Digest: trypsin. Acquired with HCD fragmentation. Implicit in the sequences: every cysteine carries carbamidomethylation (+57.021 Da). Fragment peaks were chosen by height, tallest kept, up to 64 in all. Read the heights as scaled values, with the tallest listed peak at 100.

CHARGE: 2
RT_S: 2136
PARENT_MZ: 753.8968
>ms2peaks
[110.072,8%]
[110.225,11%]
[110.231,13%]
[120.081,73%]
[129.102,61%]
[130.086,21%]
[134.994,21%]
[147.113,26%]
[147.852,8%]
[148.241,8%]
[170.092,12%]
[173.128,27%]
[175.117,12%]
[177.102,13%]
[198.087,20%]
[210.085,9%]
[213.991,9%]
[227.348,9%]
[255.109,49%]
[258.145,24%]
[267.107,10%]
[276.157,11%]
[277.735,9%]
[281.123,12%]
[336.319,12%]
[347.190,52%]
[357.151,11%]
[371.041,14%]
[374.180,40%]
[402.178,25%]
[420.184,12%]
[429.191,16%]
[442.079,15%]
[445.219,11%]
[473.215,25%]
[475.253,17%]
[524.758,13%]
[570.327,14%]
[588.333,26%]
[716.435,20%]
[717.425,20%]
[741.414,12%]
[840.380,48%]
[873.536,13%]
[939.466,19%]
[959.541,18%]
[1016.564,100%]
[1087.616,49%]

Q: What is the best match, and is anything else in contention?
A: GGTGFAGSGVKLQAEK
Confidence in the match: very high, 99%
Could also be: none close

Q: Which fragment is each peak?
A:
- y1+, 147.113
- y2+, 276.157
- y3+, 347.190
- y4+, 475.253
- y5+, 588.333
- y6+, 716.435
- y9+, 959.541
- y10+, 1016.564
- y11+, 1087.616
- b5+, 420.184
- y1-H2O+, 129.102
- y1-NH3+, 130.086
- y2-H2O+, 258.145
- y5-H2O+, 570.327
- b3-H2O+, 198.087
- b4-H2O+, 255.109
- b5-H2O+, 402.178
- b6-H2O+, 473.215
- imm F, 120.081

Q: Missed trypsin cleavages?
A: Yes, 1: after K11.